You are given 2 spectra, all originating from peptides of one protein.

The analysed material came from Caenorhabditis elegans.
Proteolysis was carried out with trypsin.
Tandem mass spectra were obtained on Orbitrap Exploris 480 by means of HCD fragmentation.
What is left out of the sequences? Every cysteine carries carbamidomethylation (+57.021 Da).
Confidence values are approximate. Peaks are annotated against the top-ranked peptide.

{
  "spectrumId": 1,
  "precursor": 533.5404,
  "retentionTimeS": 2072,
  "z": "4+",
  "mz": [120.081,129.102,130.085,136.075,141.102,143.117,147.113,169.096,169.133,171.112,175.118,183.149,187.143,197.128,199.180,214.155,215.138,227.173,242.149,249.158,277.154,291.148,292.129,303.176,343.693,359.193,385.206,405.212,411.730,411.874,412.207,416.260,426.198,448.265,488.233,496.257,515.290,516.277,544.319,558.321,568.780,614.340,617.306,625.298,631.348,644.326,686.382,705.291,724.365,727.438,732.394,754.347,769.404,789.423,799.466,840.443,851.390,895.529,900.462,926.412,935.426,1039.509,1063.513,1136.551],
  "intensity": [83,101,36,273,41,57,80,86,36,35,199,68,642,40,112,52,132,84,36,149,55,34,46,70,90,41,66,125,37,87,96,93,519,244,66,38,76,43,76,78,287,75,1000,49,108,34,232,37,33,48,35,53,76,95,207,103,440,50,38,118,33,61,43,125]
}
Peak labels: 175.118 y1 +R | 724.365 y5 | 926.412 y7 +SD | 1039.509 y8 +L | 1136.551 y9 +P | 568.780 y9++ | 617.306 y10++ +P | 411.874 y10+++ | 558.321 b5 | 686.382 b6 +Q | 343.693 b6++ | 799.466 b7 +I | 448.265 y3-H2O | 136.075 imm Y | 412.207 y10+++ isotope
Interpretation: KTQTVQIVPPLSDEEKYR, almost certain, 99%

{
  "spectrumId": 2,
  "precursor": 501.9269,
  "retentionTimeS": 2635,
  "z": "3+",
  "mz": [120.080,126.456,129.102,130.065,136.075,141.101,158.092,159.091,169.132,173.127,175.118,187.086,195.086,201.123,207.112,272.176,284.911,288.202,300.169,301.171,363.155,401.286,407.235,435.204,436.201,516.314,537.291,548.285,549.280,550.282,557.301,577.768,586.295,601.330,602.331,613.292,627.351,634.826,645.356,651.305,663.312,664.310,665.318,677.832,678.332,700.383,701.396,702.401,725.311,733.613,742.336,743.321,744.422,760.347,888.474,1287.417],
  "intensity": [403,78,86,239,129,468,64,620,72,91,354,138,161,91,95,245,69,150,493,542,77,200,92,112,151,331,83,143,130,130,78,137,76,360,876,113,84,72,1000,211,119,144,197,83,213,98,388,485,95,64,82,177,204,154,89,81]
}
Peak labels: 175.118 y1 +R | 288.202 y2 +L | 401.286 y3 +I | 516.314 y4 +D | 645.356 y5 +E | 744.422 y6 +V | 760.347 b7 | 158.092 y1-NH3 | 627.351 y5-H2O | 613.292 b6-H2O | 742.336 b7-H2O | 743.321 b7-NH3
Interpretation: QTLSSNEVEDILR, almost certain, 99%

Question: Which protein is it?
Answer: WD_REPEATS_REGION domain-containing protein (dyci-1, O45087).

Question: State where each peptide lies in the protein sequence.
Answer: QTLSSNEVEDILR (51-63), KTQTVQIVPPLSDEEKYR (205-222).

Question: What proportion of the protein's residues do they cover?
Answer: 5% (31 of 643 residues).